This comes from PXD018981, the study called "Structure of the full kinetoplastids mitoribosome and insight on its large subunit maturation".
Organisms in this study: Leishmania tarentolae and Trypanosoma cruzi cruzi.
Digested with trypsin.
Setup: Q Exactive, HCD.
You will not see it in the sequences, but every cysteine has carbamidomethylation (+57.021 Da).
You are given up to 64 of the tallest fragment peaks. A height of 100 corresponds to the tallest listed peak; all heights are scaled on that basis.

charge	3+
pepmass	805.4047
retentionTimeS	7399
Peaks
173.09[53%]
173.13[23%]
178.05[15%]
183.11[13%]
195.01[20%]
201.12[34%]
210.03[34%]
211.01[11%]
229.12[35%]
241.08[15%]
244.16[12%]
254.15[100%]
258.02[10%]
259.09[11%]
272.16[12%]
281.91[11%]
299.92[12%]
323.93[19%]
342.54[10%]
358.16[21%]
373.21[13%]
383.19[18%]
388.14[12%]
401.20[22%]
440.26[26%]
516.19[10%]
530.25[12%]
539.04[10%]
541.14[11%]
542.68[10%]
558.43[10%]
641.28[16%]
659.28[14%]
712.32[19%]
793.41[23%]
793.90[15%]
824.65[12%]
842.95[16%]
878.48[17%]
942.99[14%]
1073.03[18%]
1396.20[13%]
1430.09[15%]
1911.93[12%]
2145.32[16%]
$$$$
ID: ATVEEEAVGDLVDRMSSGKPPRA - 0.90
Modifications: none; Elemental formula: C100H168N30O37S; Calculated monoisotopic mass: 2413.1907 Da; Mass error: +0.6 ppm; From protein: Uncharacterized protein (LtaPh_0100600, A0A640K7S3); Observed mass: 2413.192 Da; Order taken from the database: A1-T2, G9-K19, P20-A23
Matched peaks: {"440.26": "y4", "793.41": "y15²⁺", "842.95": "y16²⁺", "878.48": "y17²⁺", "942.99": "y18²⁺", "173.09": "b2", "272.16": "b3", "401.20": "b4", "530.25": "b5", "659.28": "b6", "254.15": "b3-H2O", "383.19": "b4-H2O", "641.28": "b6-H2O", "712.32": "b7-H2O", "244.16": "a3", "373.21": "a4", "173.13": "internal TV-CO", "183.11": "internal TV-H2O", "201.12": "internal TV", "229.12": "internal VE", "241.08": "internal EE-H2O", "259.09": "internal EE", "358.16": "internal VEE", "388.14": "internal EEE"}